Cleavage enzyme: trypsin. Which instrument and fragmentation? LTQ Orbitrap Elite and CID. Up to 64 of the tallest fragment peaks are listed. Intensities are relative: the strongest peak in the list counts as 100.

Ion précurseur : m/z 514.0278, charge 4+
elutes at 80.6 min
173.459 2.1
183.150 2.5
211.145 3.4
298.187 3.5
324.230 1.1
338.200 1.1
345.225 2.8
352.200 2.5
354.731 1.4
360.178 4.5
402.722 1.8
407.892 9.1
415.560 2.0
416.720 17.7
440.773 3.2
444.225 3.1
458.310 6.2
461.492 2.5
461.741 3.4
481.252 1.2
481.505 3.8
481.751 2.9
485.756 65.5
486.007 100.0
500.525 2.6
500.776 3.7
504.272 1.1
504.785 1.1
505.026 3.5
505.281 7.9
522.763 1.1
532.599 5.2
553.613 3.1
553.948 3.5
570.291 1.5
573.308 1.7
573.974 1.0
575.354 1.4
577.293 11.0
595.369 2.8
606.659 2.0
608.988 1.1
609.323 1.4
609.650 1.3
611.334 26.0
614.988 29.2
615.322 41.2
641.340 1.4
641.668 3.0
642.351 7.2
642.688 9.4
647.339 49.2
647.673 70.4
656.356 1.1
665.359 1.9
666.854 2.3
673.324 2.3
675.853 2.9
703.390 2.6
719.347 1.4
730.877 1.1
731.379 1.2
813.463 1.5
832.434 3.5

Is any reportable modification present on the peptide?
None.

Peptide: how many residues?
It contains 19 residues.

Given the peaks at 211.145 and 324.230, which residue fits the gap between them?
The separation is 113.085, consistent with leucine or isoleucine (L/I) at residue mass 113.084.

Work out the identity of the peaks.
y(3) = 345.225; y(4) = 458.310; y(5) = 595.369; y(5)²⁺ = 298.187; y(6)²⁺ = 354.731; y(8)²⁺ = 440.773; y(11)²⁺ = 611.334; y(11)³⁺ = 407.892; y(12)²⁺ = 675.853; y(15)³⁺ = 553.613; y(16)³⁺ = 577.293; y(17)³⁺ = 614.988; y(17)⁴⁺ = 461.492; y(18)³⁺ = 647.339; y(18)⁴⁺ = 485.756; b(2) = 211.145; b(3) = 324.230; b(7) = 703.390; b(7)²⁺ = 352.200; b(8) = 832.434; b(8)²⁺ = 416.720; b(10)²⁺ = 522.763; b(13)²⁺ = 673.324; b(15)³⁺ = 532.599; b(16)³⁺ = 570.291; y(12)-H2O²⁺ = 666.854; a(2) = 183.150; y(17)⁴⁺ 13C = 461.741; y(18)⁴⁺ 13C = 486.007; y(15)³⁺ 13C = 553.948; y(17)³⁺ 13C = 615.322; y(18)³⁺ 13C = 647.673

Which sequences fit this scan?
IPLANGHEPDETALHLAVR
Estimated confidence: very strong, 99%